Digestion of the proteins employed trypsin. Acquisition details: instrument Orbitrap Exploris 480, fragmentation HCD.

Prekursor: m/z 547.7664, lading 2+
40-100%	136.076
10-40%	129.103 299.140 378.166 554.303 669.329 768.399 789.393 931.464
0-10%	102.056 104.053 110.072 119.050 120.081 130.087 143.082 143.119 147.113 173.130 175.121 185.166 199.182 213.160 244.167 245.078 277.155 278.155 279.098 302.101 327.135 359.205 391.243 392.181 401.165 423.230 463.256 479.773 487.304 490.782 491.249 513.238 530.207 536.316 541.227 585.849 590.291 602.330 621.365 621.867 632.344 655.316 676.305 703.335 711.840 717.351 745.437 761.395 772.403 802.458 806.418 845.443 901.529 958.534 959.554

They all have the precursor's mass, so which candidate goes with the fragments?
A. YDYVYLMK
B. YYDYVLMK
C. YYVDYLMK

Option C, YYVDYLMK.

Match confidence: 99%
Identified fragments: y1 = 147.11, y2 = 278.16, y3 = 391.24, y4 = 554.30, y5 = 669.33, y6 = 768.40, y7 = 931.46, b2 = 327.14, b4 = 541.23, y1-H2O = 129.10, y1-NH3 = 130.09, a2 = 299.14, a4 = 513.24, internal-YL = 277.16, internal-DY = 279.10, internal-YVD = 378.17, internal-DYL = 392.18, internal-VDYL = 491.25, immonium M = 104.05, immonium Y = 136.08
Probable second peptide in the scan: RPDGSYIKFDENAAVIIKDDKSPR, 5+, precursor 547.69. Ions: y1 = 175.12, y3 = 359.21, y4 = 487.30, y5 = 602.33, b6 = 676.31, y6 = 717.35, b7 = 789.39, y8 = 958.53